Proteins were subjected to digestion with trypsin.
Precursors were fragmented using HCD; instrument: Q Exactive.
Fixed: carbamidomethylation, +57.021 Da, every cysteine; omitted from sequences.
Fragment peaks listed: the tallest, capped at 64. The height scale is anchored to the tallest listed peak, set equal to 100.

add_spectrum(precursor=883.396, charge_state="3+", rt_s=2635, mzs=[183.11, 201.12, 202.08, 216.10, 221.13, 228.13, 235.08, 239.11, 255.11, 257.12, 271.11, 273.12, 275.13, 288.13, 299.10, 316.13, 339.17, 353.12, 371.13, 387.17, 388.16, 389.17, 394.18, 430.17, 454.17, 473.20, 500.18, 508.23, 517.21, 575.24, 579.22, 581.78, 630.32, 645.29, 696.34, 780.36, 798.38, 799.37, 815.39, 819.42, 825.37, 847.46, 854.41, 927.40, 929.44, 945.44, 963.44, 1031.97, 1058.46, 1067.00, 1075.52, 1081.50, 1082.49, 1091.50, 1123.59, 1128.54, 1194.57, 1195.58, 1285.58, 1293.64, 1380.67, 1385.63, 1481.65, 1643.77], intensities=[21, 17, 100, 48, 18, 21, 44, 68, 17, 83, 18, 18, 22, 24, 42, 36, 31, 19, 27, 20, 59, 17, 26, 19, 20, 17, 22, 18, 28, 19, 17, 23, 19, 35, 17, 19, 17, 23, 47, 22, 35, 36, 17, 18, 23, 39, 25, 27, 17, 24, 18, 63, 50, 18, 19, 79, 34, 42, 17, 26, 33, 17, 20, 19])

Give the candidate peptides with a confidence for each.
SNWEAGNTFTCSVLHEGLHNHHT
Probability: 0.99

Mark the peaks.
{"202.08": "b2", "239.11": "y2-H2O", "257.12": "y2", "371.13": "b3-NH3", "387.17": "int(WEA)", "388.16": "b3", "389.17": "int(HNH)", "394.18": "y3", "430.17": "int(NWE)", "500.18": "b4-NH3", "508.23": "y4", "517.21": "b4", "645.29": "y5", "798.38": "y7-NH3", "815.39": "y7", "927.40": "y8-NH3", "945.44": "y16^2+", "1081.50": "y9", "1194.57": "y10", "1195.58": "y10 13C", "1293.64": "y11", "1380.67": "y12"}

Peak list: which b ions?
b2, b3 and b4.

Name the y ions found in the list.
y2, y3, y4, y5, y7, y9, y10, y11, y12 and y16.

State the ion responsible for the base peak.
What appears at m/z 202.08 is b2, namely the first 2 residues (SN), charge 1+.

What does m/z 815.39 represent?
The signal at m/z 815.39 is annotated y7: the last 7 residues (GLHNHHT), charge 1+.